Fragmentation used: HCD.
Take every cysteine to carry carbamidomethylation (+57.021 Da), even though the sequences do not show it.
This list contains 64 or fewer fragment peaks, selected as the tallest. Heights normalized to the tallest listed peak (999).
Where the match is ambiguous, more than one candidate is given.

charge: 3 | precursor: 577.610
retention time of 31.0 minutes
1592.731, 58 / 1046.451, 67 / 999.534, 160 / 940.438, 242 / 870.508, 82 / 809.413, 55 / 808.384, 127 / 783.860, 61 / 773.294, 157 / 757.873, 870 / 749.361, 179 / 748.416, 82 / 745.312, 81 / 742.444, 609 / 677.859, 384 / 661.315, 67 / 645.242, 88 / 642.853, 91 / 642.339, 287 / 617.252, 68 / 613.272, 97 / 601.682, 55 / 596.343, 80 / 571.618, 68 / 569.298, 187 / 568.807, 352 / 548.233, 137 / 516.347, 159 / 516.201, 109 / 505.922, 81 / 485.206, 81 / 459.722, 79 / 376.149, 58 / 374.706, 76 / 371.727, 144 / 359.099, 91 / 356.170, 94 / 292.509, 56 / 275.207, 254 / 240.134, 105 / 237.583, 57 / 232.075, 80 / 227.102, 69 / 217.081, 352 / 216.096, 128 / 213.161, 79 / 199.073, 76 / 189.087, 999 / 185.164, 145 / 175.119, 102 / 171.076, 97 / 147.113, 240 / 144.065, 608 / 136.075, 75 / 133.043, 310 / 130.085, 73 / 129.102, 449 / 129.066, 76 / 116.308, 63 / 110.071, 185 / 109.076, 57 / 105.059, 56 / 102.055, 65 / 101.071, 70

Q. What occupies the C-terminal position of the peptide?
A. K (lysine).

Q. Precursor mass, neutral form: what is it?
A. That works out to 1729.808 Da: (m/z − 1.00728) × 3.

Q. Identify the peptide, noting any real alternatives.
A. DTCAFHEQPELQKK 99%

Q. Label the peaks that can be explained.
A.
147.113,y1 +K
275.207,y2 +K
516.347,y4 +LQ
742.444,y6 +PE
371.727,y6 2+
870.508,y7 +Q
999.534,y8 +E
568.807,y9 2+ +H
642.339,y10 2+ +F
677.859,y11 2+ +A
757.873,y12 2+ +C
808.384,y13 2+ +T
217.081,b2 +DT
129.102,y1-H2O
130.085,y1-NH3
749.361,y12-NH3 2+
199.073,b2-H2O
359.099,b3-H2O
783.860,b13-H2O 2+
189.087,a2
227.102,internal PE
232.075,internal CA
356.170,internal AFH
516.201,internal CAFH
101.071,imm. Q
102.055,imm. E
110.071,imm. H
133.043,imm. C(cam)

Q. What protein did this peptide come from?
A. Cystatin-S (CST4, P01036), residues 102 to 115 (other genes whose proteins hold it: 2).

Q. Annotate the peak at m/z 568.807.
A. Ion: y9 2+. m/z: 568.807. Corresponds to the last 9 residues (HEQPELQKK), charge 2+.

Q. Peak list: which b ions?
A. b2.